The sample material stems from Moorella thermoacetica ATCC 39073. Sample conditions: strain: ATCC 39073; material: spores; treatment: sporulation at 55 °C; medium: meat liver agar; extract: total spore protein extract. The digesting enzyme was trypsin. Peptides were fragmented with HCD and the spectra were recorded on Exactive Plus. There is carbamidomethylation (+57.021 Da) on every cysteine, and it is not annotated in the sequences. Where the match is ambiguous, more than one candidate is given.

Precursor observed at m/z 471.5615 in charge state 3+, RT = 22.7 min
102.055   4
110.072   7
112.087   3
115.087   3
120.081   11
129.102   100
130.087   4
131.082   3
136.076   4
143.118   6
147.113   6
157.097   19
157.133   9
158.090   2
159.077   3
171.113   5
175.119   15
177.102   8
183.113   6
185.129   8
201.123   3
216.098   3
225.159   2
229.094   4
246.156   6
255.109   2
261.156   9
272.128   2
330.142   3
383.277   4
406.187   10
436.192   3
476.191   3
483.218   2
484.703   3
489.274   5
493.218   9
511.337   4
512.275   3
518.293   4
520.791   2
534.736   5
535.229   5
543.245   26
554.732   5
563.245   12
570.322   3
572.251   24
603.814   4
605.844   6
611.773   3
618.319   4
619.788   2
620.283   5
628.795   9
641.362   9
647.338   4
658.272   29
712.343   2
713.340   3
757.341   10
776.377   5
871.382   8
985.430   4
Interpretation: GVLGTNNVDHCAR (0.99)
Calculated monoisotopic mass: 1411.6626 Da
Precursor error: +0.0 ppm
Order taken from the database: G1-V2, G4-T5
Marked peaks: 175.119: y1, 246.156: y2, 406.187: y3, 543.245: y4, 272.128: y4++, 658.272: y5, 757.341: y6, 871.382: y7, 436.192: y7++, 985.430: y8, 493.218: y8++, 572.251: y10++, 628.795: y11++, 157.097: b2, 619.788: b12++, 158.090: y1-NH3, 484.703: y8-NH3++, 534.736: y9-H2O++, 535.229: y9-NH3++, 563.245: y10-H2O++, 620.283: y11-NH3++, 129.102: a2, 131.082: internal GT-CO, 143.118: internal LG-CO, 159.077: internal GT, 171.113: internal LG, 216.098: internal TN, 229.094: internal NN, 330.142: internal TNN, 110.072: immonium H, 112.087: immonium R-NH3
Further peaks fit a co-eluting peptide: RLLQKEETLER [z=3] - 383.277: b3, 511.337: b4, 518.293: y4, 647.338: y5, 776.377: y6